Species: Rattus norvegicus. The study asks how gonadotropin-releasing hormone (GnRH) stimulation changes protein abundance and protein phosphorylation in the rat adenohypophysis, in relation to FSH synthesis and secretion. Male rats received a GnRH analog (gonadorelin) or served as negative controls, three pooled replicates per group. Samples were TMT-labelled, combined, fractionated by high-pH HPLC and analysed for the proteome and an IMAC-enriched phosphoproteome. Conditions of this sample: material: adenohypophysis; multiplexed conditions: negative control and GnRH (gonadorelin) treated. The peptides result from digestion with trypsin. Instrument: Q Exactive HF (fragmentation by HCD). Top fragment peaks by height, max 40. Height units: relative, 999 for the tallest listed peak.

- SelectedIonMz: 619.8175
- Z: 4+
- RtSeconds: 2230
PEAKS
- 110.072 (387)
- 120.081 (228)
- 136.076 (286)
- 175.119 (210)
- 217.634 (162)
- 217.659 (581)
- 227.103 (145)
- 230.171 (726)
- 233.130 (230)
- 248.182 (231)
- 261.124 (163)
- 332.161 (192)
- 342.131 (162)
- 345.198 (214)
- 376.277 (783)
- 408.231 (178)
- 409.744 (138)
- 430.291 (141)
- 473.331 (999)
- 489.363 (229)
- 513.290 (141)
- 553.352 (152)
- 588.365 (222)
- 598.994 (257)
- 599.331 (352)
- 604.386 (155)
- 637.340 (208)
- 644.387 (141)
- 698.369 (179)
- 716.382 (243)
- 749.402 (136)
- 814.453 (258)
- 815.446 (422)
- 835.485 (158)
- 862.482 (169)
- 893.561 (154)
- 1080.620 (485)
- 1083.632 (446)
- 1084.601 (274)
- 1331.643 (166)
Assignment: (+229.16)-EQGATVLC(+57.02)GGEPYAPEDPK(+229.16)
Assignment confidence: 0.90
Mods: a TMT 6/10/11-plex tag on the N-terminus, carbamidomethylation on C8 and a TMT 6/10/11-plex tag on K19; Chemical formula: C102[13C]8H172N24[15N]2O36S; Theoretical neutral mass: 2475.2357 Da; Precursor error: +2.1 ppm; Explained intensity: 42%; Cleavages seen: 7 of 18; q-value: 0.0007; Taxon: Rattus norvegicus
Labelled peaks: 136.076 immonium Y, 230.171 tag ion, 332.161 int. PYA, 342.131 int. PED, 376.277 y1, 473.331 y2, 588.365 y3, 698.369 b5-H2O, 716.382 b5, 814.453 y5, 815.446 b6, 1331.643 b11